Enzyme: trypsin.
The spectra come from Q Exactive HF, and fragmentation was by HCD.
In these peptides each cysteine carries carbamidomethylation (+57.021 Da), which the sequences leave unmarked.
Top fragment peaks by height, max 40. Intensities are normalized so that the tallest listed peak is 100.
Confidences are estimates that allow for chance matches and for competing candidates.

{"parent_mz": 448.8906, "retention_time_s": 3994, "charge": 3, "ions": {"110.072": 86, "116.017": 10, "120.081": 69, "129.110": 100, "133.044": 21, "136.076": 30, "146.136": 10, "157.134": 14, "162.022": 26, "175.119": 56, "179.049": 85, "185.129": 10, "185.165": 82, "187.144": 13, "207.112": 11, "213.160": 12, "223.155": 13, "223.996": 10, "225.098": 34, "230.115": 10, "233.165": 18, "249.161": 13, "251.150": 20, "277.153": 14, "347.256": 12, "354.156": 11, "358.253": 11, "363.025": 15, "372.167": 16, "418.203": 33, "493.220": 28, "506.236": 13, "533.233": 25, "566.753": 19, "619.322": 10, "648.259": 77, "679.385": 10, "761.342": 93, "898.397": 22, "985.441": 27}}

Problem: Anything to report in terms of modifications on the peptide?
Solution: None to report.

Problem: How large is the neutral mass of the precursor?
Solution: The value is 1343.650 Da, the product of (m/z − 1.00728) and 3.

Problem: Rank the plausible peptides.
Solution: VLFSHLDDNER
Est. probability: 99%
Other candidates: n/a

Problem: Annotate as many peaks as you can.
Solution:
y6+ 761.342
imm. H 110.072
a2+ 185.165
y5+ 648.259
imm. F 120.081
y1+ 175.119
internal-SH 225.098
y3+ 418.203
y8++ 493.220
y8+ 985.441
y4+ 533.233
y7+ 898.397
internal-HL 251.150
y9++ 566.753
y6-H2O++ 372.167
internal-HL-CO 223.155
b2+ 213.160
b6-H2O+ 679.385